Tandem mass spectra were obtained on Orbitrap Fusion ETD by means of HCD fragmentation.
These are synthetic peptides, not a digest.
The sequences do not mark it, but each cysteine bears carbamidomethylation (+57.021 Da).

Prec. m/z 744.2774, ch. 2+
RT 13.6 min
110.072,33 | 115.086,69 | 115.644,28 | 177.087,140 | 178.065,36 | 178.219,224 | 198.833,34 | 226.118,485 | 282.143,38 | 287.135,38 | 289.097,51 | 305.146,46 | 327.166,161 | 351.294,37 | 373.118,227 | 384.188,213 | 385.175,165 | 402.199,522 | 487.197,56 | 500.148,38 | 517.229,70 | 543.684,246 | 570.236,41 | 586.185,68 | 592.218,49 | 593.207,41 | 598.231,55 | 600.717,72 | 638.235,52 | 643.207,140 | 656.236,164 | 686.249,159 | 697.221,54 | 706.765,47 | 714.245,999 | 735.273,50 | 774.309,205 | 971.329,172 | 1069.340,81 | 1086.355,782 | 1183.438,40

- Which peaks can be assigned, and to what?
  H immonium (110.072); y2 (177.087); internal-PQ (226.118); y3-H2O (287.135); b2 (289.097); y3 (305.146); internal-PQT (327.166); internal-PCD (373.118); y4-H2O (384.188); y4-NH3 (385.175); y4 (402.199); y5 (517.229); b9 2+ (543.684); b4 (586.185); internal-PCDPQ (598.231); b5 (643.207); b11 2+ (656.236); a6 (686.249); b6-NH3 (697.221); b12 2+ (706.765); b6 (714.245); precursor-H2O 2+ (735.273); y7 (774.309); b8 (971.329); b9-NH3 (1069.340); b9 (1086.355)

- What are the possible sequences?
  CQCHGAPCDPQTG
Reliability: 0.99

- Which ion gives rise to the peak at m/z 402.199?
  m/z 402.199 = y4; the last 4 residues (PQTG), charge 1+.

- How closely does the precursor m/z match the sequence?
  Theory gives m/z 744.2767; the error is then +1.0 ppm.